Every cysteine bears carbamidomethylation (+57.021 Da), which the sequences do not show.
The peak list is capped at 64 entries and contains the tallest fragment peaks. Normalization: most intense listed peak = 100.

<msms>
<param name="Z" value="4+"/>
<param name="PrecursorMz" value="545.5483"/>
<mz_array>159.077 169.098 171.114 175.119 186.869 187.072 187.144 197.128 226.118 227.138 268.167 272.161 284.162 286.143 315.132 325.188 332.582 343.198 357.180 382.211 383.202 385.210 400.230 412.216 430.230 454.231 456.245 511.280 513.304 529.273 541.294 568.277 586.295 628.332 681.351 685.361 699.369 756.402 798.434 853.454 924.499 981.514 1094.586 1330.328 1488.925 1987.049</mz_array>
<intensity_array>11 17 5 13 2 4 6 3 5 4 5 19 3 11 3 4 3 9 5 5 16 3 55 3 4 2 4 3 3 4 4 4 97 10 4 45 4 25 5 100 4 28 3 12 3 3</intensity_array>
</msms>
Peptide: SALAGIDAVVSTLGAPAVGEPQR
Confidence: 99%
Other contenders: none close
Mods: none; Monoisotopic mass: 2178.1644 Da; Mass error: -0.2 ppm; Share of listed intensity explained: 89%; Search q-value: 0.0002; Residues whose order the peaks leave open: S1-A2, G5-I6, V10-T12, P21-Q22
Fragment annotation: 159.08 b2, 169.10 internal AP, 171.11 internal GI, 175.12 y1, 187.07 internal DA, 226.12 internal PQ, 268.17 internal PAV, 272.16 b3, 325.19 b4-H2O, 343.20 b4, 357.18 internal AGID, 382.21 b5-H2O, 383.20 y3-NH3, 385.21 internal DAVV, 400.23 y3, 454.23 y9-NH3^2, 513.30 b6, 529.27 y4, 541.29 precursor-NH3^4, 568.28 y5-H2O, 586.30 y5, 628.33 b7, 681.35 b8-H2O, 685.36 y6, 699.37 b8, 756.40 y7, 798.43 b9, 853.45 y8, 924.50 y9, 981.51 y10, 1094.59 y11, 1987.05 b22-H2O

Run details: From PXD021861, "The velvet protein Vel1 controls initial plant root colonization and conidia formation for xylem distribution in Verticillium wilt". Species sampled: Verticillium dahliae JR2. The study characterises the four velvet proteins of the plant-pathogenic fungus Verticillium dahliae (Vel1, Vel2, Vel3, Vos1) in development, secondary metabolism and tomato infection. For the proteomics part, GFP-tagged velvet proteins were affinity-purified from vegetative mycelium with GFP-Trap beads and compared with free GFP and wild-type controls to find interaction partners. Digestion protease: trypsin. Instrument of acquisition: Q Exactive HF. Fragment m/z values are singly charged equivalents where a charge could be assigned, and as recorded otherwise.